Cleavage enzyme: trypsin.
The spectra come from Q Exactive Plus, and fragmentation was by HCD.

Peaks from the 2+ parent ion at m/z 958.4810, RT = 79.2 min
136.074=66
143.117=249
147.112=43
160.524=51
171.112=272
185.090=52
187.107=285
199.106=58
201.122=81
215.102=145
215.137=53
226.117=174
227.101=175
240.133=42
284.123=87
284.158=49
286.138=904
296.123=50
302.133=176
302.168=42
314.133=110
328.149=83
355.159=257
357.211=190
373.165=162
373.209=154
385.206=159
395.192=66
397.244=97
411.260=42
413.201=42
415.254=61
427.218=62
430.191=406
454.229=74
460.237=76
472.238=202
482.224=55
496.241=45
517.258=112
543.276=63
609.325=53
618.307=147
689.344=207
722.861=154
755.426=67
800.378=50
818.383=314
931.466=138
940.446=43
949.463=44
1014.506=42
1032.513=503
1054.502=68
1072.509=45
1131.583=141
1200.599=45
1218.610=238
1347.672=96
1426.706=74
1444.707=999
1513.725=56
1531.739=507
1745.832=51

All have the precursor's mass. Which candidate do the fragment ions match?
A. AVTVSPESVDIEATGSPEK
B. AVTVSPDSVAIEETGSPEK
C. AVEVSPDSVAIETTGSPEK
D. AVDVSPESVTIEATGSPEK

D, that is, AVDVSPESVTIEATGSPEK.

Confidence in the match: 0.99
Annotated peaks:
- 143.117: a2
- 147.112: y1
- 171.112: b2
- 185.090: internal-SP
- 187.107: internal-VS
- 199.106: internal-PE-CO
- 201.122: internal-VT
- 215.102: internal-VD
- 215.137: internal-TI
- 227.101: internal-PE
- 284.123: internal-DVS-H2O
- 284.158: internal-VSP
- 286.138: b3
- 296.123: internal-SPE-H2O
- 302.133: internal-DVS
- 314.133: internal-SPE
- 357.211: a4
- 373.209: y3
- 385.206: b4
- 413.201: internal-VSPE
- 454.229: b5-H2O
- 460.237: y4
- 472.238: b5
- 517.258: y5
- 618.307: y6
- 689.344: y7
- 722.861: y14 2+
- 800.378: y8-H2O
- 818.383: y8
- 931.466: y9
- 949.463: precursor-H2O 2+
- 1014.506: y10-H2O
- 1032.513: y10
- 1131.583: y11
- 1200.599: y12-H2O
- 1218.610: y12
- 1426.706: y14-H2O
- 1444.707: y14
- 1513.725: y15-H2O
- 1531.739: y15
- 1745.832: y17